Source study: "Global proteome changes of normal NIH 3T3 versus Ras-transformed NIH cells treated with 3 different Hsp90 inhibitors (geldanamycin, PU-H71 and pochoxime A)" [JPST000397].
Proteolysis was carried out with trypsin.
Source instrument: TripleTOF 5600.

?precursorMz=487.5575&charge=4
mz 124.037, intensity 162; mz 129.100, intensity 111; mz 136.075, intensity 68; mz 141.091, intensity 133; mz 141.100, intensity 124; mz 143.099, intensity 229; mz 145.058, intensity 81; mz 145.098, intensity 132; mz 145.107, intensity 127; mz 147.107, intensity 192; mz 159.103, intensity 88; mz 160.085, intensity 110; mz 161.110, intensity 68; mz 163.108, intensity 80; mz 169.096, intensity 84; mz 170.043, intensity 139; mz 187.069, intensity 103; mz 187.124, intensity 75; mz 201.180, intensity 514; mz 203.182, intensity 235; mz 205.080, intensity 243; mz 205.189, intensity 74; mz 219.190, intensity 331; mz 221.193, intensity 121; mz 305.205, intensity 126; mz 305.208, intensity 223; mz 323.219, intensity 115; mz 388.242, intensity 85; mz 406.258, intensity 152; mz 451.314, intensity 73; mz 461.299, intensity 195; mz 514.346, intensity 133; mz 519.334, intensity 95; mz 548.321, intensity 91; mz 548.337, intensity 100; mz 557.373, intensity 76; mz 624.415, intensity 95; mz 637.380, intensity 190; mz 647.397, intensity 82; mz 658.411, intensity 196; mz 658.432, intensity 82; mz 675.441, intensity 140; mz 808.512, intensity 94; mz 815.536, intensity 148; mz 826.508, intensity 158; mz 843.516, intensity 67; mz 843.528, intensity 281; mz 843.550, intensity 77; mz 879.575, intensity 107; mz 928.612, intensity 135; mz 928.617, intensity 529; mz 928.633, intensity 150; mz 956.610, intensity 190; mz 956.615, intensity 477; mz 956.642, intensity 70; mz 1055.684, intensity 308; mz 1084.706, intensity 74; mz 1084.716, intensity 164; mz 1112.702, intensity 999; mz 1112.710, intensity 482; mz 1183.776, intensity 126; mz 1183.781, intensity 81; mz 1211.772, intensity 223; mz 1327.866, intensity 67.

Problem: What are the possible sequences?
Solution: (+304.21)-TLRPALVGVVK(+304.21)DA
Estimated probability: 99%

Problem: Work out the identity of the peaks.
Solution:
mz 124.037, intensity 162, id ?; mz 129.100, intensity 111, id ?; mz 136.075, intensity 68, id ?; mz 141.091, intensity 133, id ?; mz 141.100, intensity 124, id ?; mz 143.099, intensity 229, id ?; mz 145.058, intensity 81, id ?; mz 145.098, intensity 132, id ?; mz 145.107, intensity 127, id ?; mz 147.107, intensity 192, id ?; mz 159.103, intensity 88, id ?; mz 160.085, intensity 110, id ?; mz 161.110, intensity 68, id ?; mz 163.108, intensity 80, id ?; mz 169.096, intensity 84, id ?; mz 170.043, intensity 139, id ?; mz 187.069, intensity 103, id y2-H2O; mz 187.124, intensity 75, id ?; mz 201.180, intensity 514, id ?; mz 203.182, intensity 235, id ?; mz 205.080, intensity 243, id y2; mz 205.189, intensity 74, id ?; mz 219.190, intensity 331, id ?; mz 221.193, intensity 121, id ?; mz 305.205, intensity 126, id ?; mz 305.208, intensity 223, id ?; mz 323.219, intensity 115, id ?; mz 388.242, intensity 85, id ?; mz 406.258, intensity 152, id b1; mz 451.314, intensity 73, id ?; mz 461.299, intensity 195, id ?; mz 514.346, intensity 133, id ?; mz 519.334, intensity 95, id ?; mz 548.321, intensity 91, id ?; mz 548.337, intensity 100, id b8-NH3(2+); mz 557.373, intensity 76, id ?; mz 624.415, intensity 95, id ?; mz 637.380, intensity 190, id y3; mz 647.397, intensity 82, id int VK(+304.21)D; mz 658.411, intensity 196, id b3-NH3; mz 658.432, intensity 82, id ?; mz 675.441, intensity 140, id b3; mz 808.512, intensity 94, id ?; mz 815.536, intensity 148, id a5; mz 826.508, intensity 158, id b5-NH3; mz 843.516, intensity 67, id ?; mz 843.528, intensity 281, id b5; mz 843.550, intensity 77, id ?; mz 879.575, intensity 107, id ?; mz 928.612, intensity 135, id ?; mz 928.617, intensity 529, id a6; mz 928.633, intensity 150, id ?; mz 956.610, intensity 190, id ?; mz 956.615, intensity 477, id b6; mz 956.642, intensity 70, id ?; mz 1055.684, intensity 308, id b7; mz 1084.706, intensity 74, id a8; mz 1084.716, intensity 164, id ?; mz 1112.702, intensity 999, id ?; mz 1112.710, intensity 482, id b8; mz 1183.776, intensity 126, id a9; mz 1183.781, intensity 81, id ?; mz 1211.772, intensity 223, id b9; mz 1327.866, intensity 67, id ?.

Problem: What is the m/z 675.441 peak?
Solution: The peak at m/z 675.441 belongs to b3, i.e. the first 3 residues (TLR), charge 1+.

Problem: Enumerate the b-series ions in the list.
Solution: b1, b3, b5, b6, b7, b8 and b9.

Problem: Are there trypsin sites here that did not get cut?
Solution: Missed after K11; count 1.